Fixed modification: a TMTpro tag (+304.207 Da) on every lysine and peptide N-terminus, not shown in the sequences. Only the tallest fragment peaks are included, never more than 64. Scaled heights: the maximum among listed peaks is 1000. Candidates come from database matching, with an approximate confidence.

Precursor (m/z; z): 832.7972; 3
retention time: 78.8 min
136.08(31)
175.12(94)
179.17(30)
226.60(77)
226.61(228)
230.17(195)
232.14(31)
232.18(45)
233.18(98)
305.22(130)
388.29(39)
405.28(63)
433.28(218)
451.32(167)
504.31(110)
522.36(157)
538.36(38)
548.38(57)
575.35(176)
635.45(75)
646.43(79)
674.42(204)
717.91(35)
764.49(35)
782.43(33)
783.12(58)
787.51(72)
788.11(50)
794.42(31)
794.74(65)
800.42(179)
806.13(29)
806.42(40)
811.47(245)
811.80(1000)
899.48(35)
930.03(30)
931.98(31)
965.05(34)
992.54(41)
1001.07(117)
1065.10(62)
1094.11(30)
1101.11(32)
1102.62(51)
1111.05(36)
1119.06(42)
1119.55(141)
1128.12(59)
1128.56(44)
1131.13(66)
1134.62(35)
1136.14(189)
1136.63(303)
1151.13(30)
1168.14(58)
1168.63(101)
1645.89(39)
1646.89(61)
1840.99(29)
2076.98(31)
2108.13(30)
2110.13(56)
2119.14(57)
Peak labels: 811.47 -> p-CH4SO+++, 433.28 -> b1, 674.42 -> b4, 575.35 -> b3, 451.32 -> y1, 522.36 -> y2, 305.22 -> intact tag, 504.31 -> b2, 646.43 -> a4, 635.45 -> y3, 787.51 -> b5, 405.28 -> a1, 1646.89 -> y11-CH4SO isotope, 1645.89 -> y11-CH4SO, 764.49 -> y4, 794.42 -> b11-NH3++
Best hit: QAAVLM(ox)EQERQQEIAK
Assignment confidence: probable
Competing matches: none close
Mods: oxidation on M6 | Theoretical neutral mass: 2495.3663 Da | Matched intensity: 31% | Cleavages seen: 9 of 15 | Protein match: Splicing factor 3B subunit 2 (Sf3b2, Q3UJB0) | Location: 166-181 | Precursor neutral mass: 2495.370 Da | Order not shown by the fragments: M6-Q12

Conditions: Taxonomy: Mus musculus. Recorded for this sample: run type: fraction series; material: neocortex; fraction: basic pH fraction 64. Peptides were produced with trypsin as the protease. Which instrument and fragmentation? Orbitrap Exploris 480 and HCD.